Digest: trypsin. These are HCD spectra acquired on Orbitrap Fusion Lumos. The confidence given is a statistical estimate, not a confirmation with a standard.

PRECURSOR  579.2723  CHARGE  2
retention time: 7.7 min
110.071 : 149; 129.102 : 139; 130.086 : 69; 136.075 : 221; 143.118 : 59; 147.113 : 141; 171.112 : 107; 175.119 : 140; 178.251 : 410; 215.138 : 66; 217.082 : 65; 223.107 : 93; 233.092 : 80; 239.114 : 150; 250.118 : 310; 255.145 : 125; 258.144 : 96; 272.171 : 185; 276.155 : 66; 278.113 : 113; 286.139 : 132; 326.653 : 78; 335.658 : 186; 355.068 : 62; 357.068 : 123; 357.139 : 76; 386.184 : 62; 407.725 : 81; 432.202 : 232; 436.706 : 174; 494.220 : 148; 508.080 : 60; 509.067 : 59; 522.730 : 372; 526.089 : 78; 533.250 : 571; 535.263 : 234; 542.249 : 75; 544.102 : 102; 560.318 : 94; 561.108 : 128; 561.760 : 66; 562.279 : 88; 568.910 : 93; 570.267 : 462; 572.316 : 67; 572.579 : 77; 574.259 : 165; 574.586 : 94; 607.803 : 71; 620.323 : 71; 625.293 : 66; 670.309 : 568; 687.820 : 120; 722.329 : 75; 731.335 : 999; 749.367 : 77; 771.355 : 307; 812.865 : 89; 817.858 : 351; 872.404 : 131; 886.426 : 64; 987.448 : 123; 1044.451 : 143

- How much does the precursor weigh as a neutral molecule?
  The neutral mass is 1156.530 Da, from (m/z − 1.00728) × 2.

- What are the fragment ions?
  y(4) (533.250) | y(5) (670.309) | prec-H2O++ (570.267) | y(9)++ (522.730) | y(6) (771.355) | y(3) (432.202) | y(5)++ (335.658) | y(2) (272.171) | y(7)++ (436.706) | int(TH) (239.114) | imm(H) (110.071) | y(8)++ (494.220) | y(9) (1044.451) | y(1) (175.119) | b(3) (286.139) | y(7) (872.404) | y(2)-NH3 (255.145) | b(2) (171.112) | a(3) (258.144) | y(5)-H2O++ (326.653) | b(6) (625.293) | int(DT) (217.082) | y(6)++ (386.184) | a(2) (143.118)

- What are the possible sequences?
  LGDTTHTC(+57.02)PR
Certainty: near certain, 99%